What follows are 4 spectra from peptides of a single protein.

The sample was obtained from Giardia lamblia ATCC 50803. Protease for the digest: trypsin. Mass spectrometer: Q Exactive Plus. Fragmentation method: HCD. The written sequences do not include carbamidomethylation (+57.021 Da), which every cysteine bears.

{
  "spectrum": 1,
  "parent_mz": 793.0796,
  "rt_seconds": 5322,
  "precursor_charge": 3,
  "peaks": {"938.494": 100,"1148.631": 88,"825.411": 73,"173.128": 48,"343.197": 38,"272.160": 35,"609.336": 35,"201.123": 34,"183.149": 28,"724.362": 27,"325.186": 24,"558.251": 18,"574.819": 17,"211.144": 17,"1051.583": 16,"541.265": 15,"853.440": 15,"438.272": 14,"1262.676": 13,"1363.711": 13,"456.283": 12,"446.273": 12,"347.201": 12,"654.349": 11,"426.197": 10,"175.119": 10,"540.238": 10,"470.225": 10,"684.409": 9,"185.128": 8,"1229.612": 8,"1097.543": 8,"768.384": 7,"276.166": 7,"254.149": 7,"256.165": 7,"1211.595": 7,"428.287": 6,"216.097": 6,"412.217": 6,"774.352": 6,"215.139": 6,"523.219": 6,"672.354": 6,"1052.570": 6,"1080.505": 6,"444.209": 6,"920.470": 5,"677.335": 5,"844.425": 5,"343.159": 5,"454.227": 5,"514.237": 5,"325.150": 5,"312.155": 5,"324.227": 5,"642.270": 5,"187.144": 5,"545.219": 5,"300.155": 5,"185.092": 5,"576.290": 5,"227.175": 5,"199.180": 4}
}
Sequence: SIAALSEPSSATNPILTDYVATR (0.99)
Fragment assignments:
- 938.494: y8
- 1148.631: y10
- 825.411: y7
- 173.128: a2
- 343.197: b4
- 272.160: b3
- 609.336: y5
- 201.123: b2
- 183.149: internal PI-CO
- 724.362: y6
- 325.186: b4-H2O
- 558.251: internal PSSATN
- 574.819: y10^2
- 211.144: internal PI
- 1051.583: y9
- 853.440: y16^2
- 438.272: b5-H2O
- 1262.676: y11
- 1363.711: y12
- 456.283: b5
- 446.273: y4
- 347.201: y3
- 654.349: b7-H2O
- 175.119: y1
- 185.128: internal IA
- 1229.612: b13
- 1097.543: b12-H2O
- 276.166: y2
- 254.149: b3-H2O
- 256.165: internal IAA
- 1211.595: b13-H2O
- 428.287: a5
- 216.097: internal TN
- 215.139: internal LT
- 672.354: b7
- 444.209: internal PSSAT
- 343.159: internal PSSA
- 324.227: internal PIL
- 187.144: internal LT-CO
- 185.092: internal PS
- 227.175: internal IL
- 199.180: internal IL-CO

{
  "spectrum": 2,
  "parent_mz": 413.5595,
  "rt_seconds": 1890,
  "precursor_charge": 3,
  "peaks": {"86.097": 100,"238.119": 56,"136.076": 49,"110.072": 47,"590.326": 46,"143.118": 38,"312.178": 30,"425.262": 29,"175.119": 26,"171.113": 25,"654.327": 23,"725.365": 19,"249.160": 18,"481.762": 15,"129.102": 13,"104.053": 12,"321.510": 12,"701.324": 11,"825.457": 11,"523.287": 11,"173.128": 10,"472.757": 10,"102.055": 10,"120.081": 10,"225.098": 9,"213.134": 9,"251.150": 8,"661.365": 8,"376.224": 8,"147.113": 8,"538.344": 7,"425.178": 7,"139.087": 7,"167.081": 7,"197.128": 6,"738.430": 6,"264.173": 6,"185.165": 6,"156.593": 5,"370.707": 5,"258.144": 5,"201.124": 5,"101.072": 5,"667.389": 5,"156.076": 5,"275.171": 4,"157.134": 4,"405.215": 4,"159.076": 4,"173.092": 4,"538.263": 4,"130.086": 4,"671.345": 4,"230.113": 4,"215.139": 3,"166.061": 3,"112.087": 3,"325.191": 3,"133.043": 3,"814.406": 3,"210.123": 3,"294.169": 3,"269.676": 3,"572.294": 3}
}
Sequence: YLHSAEILHR (0.99)
Fragment assignments:
- 86.097: imm L/I
- 136.076: imm Y
- 110.072: imm H
- 312.178: y2
- 425.262: y3
- 175.119: y1
- 249.160: a2
- 481.762: y8^2
- 321.510: y8^3
- 701.324: b6
- 825.457: y7
- 472.757: y8-H2O^2
- 102.055: imm E
- 225.098: internal HS
- 213.134: y3^2
- 251.150: internal LH
- 538.344: y4
- 425.178: internal HSAE
- 738.430: y6
- 156.593: y2^2
- 667.389: y5
- 159.076: internal SA
- 112.087: imm R-NH3
- 325.191: y5-H2O^2
- 814.406: b7
- 294.169: y2-H2O
- 269.676: y4^2

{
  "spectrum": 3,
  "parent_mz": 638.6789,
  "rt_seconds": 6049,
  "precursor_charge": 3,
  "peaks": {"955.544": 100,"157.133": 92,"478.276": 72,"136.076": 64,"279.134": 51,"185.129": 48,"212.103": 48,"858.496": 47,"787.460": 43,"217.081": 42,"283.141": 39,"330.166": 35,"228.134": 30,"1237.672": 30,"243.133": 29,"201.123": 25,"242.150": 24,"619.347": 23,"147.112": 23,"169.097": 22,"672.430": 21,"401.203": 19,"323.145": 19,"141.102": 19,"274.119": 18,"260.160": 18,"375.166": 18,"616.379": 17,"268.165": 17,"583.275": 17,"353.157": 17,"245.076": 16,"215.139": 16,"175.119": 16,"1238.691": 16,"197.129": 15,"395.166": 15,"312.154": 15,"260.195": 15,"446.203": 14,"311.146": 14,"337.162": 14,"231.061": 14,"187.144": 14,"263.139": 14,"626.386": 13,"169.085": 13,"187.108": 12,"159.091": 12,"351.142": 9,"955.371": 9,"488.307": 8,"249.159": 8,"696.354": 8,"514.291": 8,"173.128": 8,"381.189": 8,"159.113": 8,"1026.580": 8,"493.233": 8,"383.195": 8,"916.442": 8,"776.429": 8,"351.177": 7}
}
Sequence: ALSEIYPNAPADALDLLK (0.99)
Fragment assignments:
- 955.544: y9
- 157.133: a2
- 478.276: y9^2
- 136.076: imm Y
- 185.129: b2
- 212.103: internal PN
- 858.496: y8
- 787.460: y7
- 217.081: internal SE
- 283.141: internal PNA
- 330.166: internal LSE
- 1237.672: y12
- 243.133: internal EI
- 201.123: internal LS
- 619.347: y12^2
- 147.112: y1
- 169.097: internal AP
- 672.430: y6
- 401.203: b4
- 141.102: internal AP-CO
- 375.166: internal YPN
- 583.275: internal PADALD
- 215.139: internal EI-CO
- 312.154: internal LSE-H2O
- 260.195: y2
- 446.203: internal YPNA
- 187.144: y3^2
- 488.307: y4
- 514.291: b5
- 173.128: internal LS-CO
- 1026.580: y10
- 383.195: b4-H2O

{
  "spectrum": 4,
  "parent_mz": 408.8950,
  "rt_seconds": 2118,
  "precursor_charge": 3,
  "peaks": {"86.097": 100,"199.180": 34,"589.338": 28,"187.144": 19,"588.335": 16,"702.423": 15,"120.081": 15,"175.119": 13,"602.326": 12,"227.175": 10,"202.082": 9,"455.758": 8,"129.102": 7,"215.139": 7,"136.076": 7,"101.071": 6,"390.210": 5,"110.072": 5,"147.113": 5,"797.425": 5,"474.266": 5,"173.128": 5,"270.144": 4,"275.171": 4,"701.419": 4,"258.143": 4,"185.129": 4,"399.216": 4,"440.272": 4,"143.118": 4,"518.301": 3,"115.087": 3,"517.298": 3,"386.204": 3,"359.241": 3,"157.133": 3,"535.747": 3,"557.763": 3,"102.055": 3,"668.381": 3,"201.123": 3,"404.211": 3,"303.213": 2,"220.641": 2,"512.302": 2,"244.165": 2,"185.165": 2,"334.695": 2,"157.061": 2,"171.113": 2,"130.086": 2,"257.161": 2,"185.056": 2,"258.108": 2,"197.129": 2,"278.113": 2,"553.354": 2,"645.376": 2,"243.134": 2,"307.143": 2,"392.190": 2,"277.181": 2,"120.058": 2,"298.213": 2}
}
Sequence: SNILEDIHKR (0.99)
Fragment assignments:
- 86.097: imm L/I
- 175.119: y1
- 202.082: b2
- 455.758: y7^2
- 390.210: y6-H2O^2
- 110.072: imm H
- 797.425: y6
- 399.216: y6^2
- 440.272: y3
- 102.055: imm E
- 668.381: y5
- 303.213: y2
- 220.641: y3^2
- 512.302: y8^2
- 334.695: y5^2
- 185.056: b2-NH3
- 553.354: y4
- 277.181: y4^2
Probable second peptide in the scan: ILALEQK/2 at m/z 407.76, with y1 147.113, b2 227.175, y2 275.171, b3 298.213, y3 404.211, y4 517.298, y5 588.335, y6 701.419

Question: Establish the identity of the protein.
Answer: Mitogen-activated protein kinase (GL50803_0022850, A8BS66, Giardia intestinalis).

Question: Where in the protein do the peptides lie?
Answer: SNILEDIHKR (106-115), YLHSAEILHR (127-136), SIAALSEPSSATNPILTDYVATR (161-183), ALSEIYPNAPADALDLLK (266-283).

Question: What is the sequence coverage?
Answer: The coverage comes to 61 of 360 residues, or 17%.